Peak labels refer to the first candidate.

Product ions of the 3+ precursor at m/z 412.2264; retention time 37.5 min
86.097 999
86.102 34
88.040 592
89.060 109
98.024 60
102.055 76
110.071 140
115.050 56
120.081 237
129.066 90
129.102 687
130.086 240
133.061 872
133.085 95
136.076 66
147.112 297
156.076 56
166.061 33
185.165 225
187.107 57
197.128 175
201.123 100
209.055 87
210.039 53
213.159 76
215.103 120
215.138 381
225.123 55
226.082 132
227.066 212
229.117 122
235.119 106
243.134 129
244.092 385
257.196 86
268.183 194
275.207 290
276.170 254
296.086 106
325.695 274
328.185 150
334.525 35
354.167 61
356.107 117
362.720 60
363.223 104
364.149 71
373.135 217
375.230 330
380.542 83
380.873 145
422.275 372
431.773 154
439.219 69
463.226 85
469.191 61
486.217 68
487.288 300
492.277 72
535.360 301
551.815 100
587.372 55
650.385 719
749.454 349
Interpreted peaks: 86.097: immonium L/I, 650.385: y5, 129.102: y1-H2O, 88.040: a1, 244.092: b2, 215.138: EL-CO internal, 422.275: y3, 749.454: y6, 375.230: y6++, 535.360: y4, 487.288: y8-H2O++, 147.112: y1, 275.207: y2, 325.695: y5++, 276.170: FK internal, 130.086: y1-NH3, 120.081: immonium F, 185.165: LV-CO internal, 373.135: b3, 227.066: b2-NH3, 268.183: y4++, 431.773: y7++, 328.185: LVD internal, 226.082: b2-H2O, 243.134: EL internal, 229.117: DL internal, 215.103: VD internal, 356.107: b3-NH3, 201.123: DL-CO internal, 551.815: y9-NH3++, 257.196: y2-H2O, 102.055: immonium E, 213.159: LV internal, 486.217: b4, 469.191: b4-NH3, 187.107: VD-CO internal, 225.123: EL-H2O internal
Leading candidate: DQELVDLFKK (confidence 0.99)
PTMs: none
Mass error: -2.5 ppm
Share of listed intensity explained: 76%
Backbone bonds with an ion: 8 of 9
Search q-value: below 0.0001
Protein: Uncharacterized protein (NEZAVI_LOCUS14718, A0A9P0HRJ7)
Residues: 64-73

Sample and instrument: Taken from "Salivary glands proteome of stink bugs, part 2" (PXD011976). The material is from Nezara viridula. Recorded for this sample: material: salivary glands; sex and stage: mature female; extract: soluble protein extract, trypsin digest. Proteolysis: trypsin. Recorded on Q Exactive Plus.